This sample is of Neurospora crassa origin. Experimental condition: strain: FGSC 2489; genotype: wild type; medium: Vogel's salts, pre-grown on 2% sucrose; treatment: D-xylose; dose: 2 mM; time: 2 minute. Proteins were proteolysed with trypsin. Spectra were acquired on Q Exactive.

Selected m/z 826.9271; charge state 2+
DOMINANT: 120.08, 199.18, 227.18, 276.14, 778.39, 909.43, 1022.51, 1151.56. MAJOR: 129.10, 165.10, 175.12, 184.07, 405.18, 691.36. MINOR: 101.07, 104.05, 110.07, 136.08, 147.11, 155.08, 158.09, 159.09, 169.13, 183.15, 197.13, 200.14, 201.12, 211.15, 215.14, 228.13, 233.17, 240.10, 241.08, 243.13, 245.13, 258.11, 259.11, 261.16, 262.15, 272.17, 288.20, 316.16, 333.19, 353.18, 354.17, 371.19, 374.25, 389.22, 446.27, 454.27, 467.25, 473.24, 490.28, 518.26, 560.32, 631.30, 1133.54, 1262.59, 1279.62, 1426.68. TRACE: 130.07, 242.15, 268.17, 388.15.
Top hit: LLFQELMSMNIASR - confident
Modified residues: none | Formula: C72H121N19O21S2 | Calculated monoisotopic mass: 1651.8426 Da | Mass error: -1.8 ppm | Matched intensity: 74% | Source protein: DNA-directed RNA polymerase subunit beta (NCU05120, Q7RYF4) | Position in protein: 1263-1276 | Neutral mass: 1651.840 Da
Assignments:
101.07,imm Q
104.05,imm M
120.08,imm F
158.09,y1-NH3
175.12,y1
199.18,a2
200.14,NI-CO internal
227.18,b2
228.13,NI internal
233.17,LF-CO internal
240.10,QE-H2O internal
245.13,LM internal
258.11,QE internal
261.16,LF internal
262.15,y2
276.14,FQ internal
316.16,y3-NH3
333.19,y3
353.18,QEL-H2O internal
371.19,QEL internal
374.25,b3
389.22,LFQ internal
405.18,FQE internal
446.27,y4
518.26,LFQE internal
560.32,y5
631.30,y11-H2O++
691.36,y6
778.39,y7
909.43,y8
1022.51,y9
1133.54,y10-H2O
1151.56,y10
1262.59,y11-NH3
1279.62,y11
1426.68,y12